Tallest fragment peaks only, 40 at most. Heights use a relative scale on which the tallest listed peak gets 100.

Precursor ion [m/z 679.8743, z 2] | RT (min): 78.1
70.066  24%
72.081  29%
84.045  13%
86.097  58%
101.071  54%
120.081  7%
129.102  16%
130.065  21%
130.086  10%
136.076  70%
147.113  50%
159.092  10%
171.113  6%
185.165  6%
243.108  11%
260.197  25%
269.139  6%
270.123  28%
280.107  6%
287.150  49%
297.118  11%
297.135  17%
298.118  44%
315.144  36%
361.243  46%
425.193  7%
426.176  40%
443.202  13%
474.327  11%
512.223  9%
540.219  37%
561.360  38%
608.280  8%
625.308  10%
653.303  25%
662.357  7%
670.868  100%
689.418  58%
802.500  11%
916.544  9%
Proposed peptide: QWQNIQSLTIK 0.99
Molecular formula: C61H99N17O18
Monoisotopic mass: 1357.7354 Da
Explained intensity: 76%
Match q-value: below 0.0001
From protein: Ribosomal protein (CNAG_02144, J9VQI1)
Matched peaks: 147.11 y1 | 260.20 y2 | 361.24 y3 | 474.33 y4 | 561.36 y5 | 689.42 y6 | 802.50 y7 | 916.54 y8 | 315.14 b2 | 443.20 b3 | 129.10 y1-18 | 130.09 y1-17 | 297.14 b2-18 | 298.12 b2-17 | 425.19 b3-18 | 426.18 b3-17 | 540.22 b4-17 | 653.30 b5-17 | 101.07 a1 | 287.15 a2 | 670.87 p-18(2+) | 243.11 int. QN | 84.05 imm. Q-17 | 86.10 imm. L/I | 159.09 imm. W

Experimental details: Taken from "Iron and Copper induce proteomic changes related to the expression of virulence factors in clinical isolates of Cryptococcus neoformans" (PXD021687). The sample derives from Cryptococcus neoformans VNI. The sample: strain: clinical isolate 2807 (VNI); material: cytoplasmic protein extract of yeast cells; medium: minimal medium. Protein digestion was performed with trypsin. Instrument: Q Exactive HF.